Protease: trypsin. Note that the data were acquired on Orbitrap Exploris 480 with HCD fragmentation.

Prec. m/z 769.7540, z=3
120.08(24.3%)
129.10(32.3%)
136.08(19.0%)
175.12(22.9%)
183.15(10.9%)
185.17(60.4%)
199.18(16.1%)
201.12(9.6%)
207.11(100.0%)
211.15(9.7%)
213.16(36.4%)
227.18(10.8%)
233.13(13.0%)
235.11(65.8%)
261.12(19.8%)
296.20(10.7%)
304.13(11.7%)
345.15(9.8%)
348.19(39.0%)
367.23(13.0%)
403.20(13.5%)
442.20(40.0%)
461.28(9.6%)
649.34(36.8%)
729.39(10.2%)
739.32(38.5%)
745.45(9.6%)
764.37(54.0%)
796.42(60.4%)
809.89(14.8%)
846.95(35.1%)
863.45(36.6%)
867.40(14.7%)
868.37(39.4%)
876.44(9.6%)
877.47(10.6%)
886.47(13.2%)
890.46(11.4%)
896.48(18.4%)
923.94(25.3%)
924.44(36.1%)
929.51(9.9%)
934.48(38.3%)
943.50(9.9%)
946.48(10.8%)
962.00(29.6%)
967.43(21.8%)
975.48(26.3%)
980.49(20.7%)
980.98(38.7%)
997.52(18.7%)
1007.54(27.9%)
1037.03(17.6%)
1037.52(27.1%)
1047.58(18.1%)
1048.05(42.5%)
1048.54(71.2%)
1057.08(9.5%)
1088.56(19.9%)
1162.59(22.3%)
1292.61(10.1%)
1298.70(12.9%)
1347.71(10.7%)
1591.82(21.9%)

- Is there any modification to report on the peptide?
  The answer is no.

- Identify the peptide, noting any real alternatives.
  {"VLTAMVTPFGKDLAVDFQQAR": 0.90}

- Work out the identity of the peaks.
  120.08 = imm. F, 175.12 = y1, 185.17 = a2, 213.16 = b2, 296.20 = b3-H2O, 304.13 = int TAM, 367.23 = b4-H2O, 403.20 = int TAMV, 649.34 = y5, 764.37 = y6, 796.42 = y14^2+, 846.95 = y15^2+, 863.45 = y7, 896.48 = y16^2+, 934.48 = y8, 962.00 = y17^2+, 997.52 = y18^2+, 1048.05 = y19^2+, 1048.54 = y19^2+ iso1, 1162.59 = y10, 1347.71 = y12, 1591.82 = y14